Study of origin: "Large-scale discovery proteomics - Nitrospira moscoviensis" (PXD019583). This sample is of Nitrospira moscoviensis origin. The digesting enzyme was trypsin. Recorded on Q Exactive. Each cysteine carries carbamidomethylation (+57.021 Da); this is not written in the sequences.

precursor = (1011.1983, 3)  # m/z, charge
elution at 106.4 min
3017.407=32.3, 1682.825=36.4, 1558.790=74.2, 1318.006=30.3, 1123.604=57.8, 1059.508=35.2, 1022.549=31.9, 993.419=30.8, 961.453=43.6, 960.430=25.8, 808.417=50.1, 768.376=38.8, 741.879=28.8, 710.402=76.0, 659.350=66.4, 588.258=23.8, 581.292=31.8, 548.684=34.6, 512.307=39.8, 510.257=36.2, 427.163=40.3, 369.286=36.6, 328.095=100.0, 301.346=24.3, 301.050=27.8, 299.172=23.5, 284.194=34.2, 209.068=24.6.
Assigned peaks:
510.257: y4
581.292: y5
808.417: y7
1022.549: y9
1123.604: y10
284.194: b3
512.307: b5
710.402: b7
1682.825: b17
299.172: internal VQA
Hits:
* LIGLDPTPGTTEADTAELLTTLVQAYEAK (good, 90%)
Modified residues: none | Elemental formula: C134H219N31O48 | Error: +2.7 ppm | Backbone bonds with an ion: 9 of 28 | Species: Nitrospira moscoviensis | Observed mass: 3030.573 Da | Residues the ladder does not order: L1-G3, L4-D5, P6-T7, P8-E17, T21-L22, V23-Q24, Y26-K29